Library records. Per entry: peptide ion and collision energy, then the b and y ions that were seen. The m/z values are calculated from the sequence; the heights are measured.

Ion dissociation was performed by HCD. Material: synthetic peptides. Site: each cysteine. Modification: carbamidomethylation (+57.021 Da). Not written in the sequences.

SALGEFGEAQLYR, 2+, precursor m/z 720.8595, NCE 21
159.076 0.13 (b(2))
175.119 0.15 (y(1))
272.160 0.27 (b(3))
329.182 0.13 (b(4))
338.182 0.24 (y(2))
451.266 0.17 (y(3))
458.225 0.38 (b(5))
492.251 0.03 (y(8)²⁺)
556.772 0.02 (y(9)²⁺)
579.325 0.16 (y(4))
585.283 0.13 (y(10)²⁺)
605.293 0.25 (b(6))
641.825 1.00 (y(11)²⁺)
650.362 0.27 (y(5))
662.314 0.06 (b(7))
677.344 0.04 (y(12)²⁺)
779.405 0.13 (y(6))
791.357 0.09 (b(8))
836.426 0.74 (y(7))
862.394 0.07 (b(9))
983.495 0.68 (y(8))
990.453 0.07 (b(10))
1103.537 0.08 (b(11))
1112.537 0.15 (y(9))
1169.559 0.48 (y(10))
1266.600 0.05 (b(12))
1282.643 0.05 (y(11))

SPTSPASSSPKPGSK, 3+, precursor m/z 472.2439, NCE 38
147.113 0.20 (y(1))
185.092 0.57 (b(2))
234.145 0.19 (y(2))
286.140 0.09 (b(3))
373.172 0.12 (b(4))
388.219 1.00 (y(4))
437.735 0.13 (y(9)²⁺)
473.254 0.10 (y(10)²⁺)
521.780 0.78 (y(11)²⁺)
541.262 0.10 (b(6))
565.296 0.16 (y(12)²⁺)
613.367 0.45 (y(6))
700.399 0.27 (y(7))
787.431 0.24 (y(8))
874.463 0.57 (y(9))
945.500 0.38 (y(10))
1042.553 0.15 (y(11))

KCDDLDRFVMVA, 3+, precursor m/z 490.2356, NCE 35
189.123 0.19 (y(2))
289.133 0.04 (b(2))
404.160 0.03 (b(3))
452.203 0.20 (b(7)²⁺)
519.187 0.06 (b(4))
525.737 0.37 (b(8)²⁺)
575.271 1.00 (b(9)²⁺)
632.271 0.05 (b(5))
640.792 0.40 (b(10)²⁺)
690.326 0.02 (b(11)²⁺)
747.298 0.02 (b(6))
903.399 0.02 (b(7))
1050.467 0.04 (b(8))
1149.536 0.08 (b(9))
1280.576 0.06 (b(10))

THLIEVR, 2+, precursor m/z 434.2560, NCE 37
175.119 0.75 (y(1))
239.114 0.81 (b(2))
274.187 0.57 (y(2))
352.198 0.20 (b(3))
383.732 0.19 (y(6)²⁺)
516.314 0.43 (y(4))
629.398 1.00 (y(5))

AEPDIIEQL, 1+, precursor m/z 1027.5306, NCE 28
201.087 0.08 (b(2))
260.160 0.21 (y(2))
389.203 0.11 (y(3))
413.167 0.21 (b(4))
502.287 0.15 (y(4))
526.251 1.00 (b(5))
639.335 0.70 (b(6))
768.377 0.43 (b(7))
827.451 0.82 (y(7))
896.436 0.24 (b(8))

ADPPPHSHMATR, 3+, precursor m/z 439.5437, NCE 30
175.119 0.24 (y(1))
187.071 0.12 (b(2))
420.201 0.14 (y(7)²⁺)
468.727 0.38 (y(8)²⁺)
478.244 0.11 (y(4))
517.253 1.00 (y(9)²⁺)
565.780 0.33 (y(10)²⁺)
702.335 0.09 (y(6))
936.447 0.12 (y(8))

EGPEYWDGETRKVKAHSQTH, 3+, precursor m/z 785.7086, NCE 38
156.077 1.00 (y(1))
187.071 0.06 (b(2))
257.124 0.35 (y(2))
284.124 0.22 (b(3))
385.183 0.08 (y(3))
413.167 0.04 (b(4))
472.215 0.25 (y(4))
609.274 0.13 (y(5))
646.863 0.10 (y(11)²⁺)
680.311 0.10 (y(6))
739.895 0.27 (y(13)²⁺)
797.408 0.10 (y(14)²⁺)
808.406 0.09 (y(7))
890.448 0.19 (y(15)²⁺)
907.474 0.05 (y(8))
971.980 0.12 (y(16)²⁺)
1036.501 0.09 (y(17)²⁺)

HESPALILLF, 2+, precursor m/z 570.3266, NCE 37
166.086 0.13 (y(1))
261.619 0.01 (b(5)²⁺)
267.109 0.13 (b(2))
279.170 0.13 (y(2))
318.161 0.04 (b(6)²⁺)
354.141 0.15 (b(3))
374.703 0.02 (b(7)²⁺)
392.254 0.01 (y(3))
522.231 0.23 (b(5))
635.315 1.00 (b(6))
748.399 0.88 (b(7))
861.483 0.23 (b(8))

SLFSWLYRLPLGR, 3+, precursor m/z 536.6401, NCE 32
175.119 0.03 (y(1))
201.123 0.11 (b(2))
348.192 0.01 (b(3))
356.235 0.01 (y(6)²⁺)
437.767 0.03 (y(7)²⁺)
442.277 0.04 (y(4))
494.309 0.04 (y(8)²⁺)
555.361 0.02 (y(5))
587.348 0.14 (y(9)²⁺)
630.864 0.36 (y(10)²⁺)
704.398 1.00 (y(11)²⁺)
760.940 0.01 (y(12)²⁺)

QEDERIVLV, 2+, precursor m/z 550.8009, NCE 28
118.086 0.65 (y(1))
231.170 1.00 (y(2))
258.108 0.13 (b(2))
329.643 0.03 (b(5)²⁺)
330.239 0.03 (y(3))
373.135 0.03 (b(3))
386.185 0.18 (b(6)²⁺)
435.719 0.33 (b(7)²⁺)
492.261 0.23 (b(8)²⁺)
599.424 0.09 (y(5))
658.279 0.06 (b(5))
728.466 0.19 (y(6))
771.363 0.23 (b(6))
843.493 0.62 (y(7))
870.432 0.70 (b(7))
972.536 0.21 (y(8))
983.516 0.23 (b(8))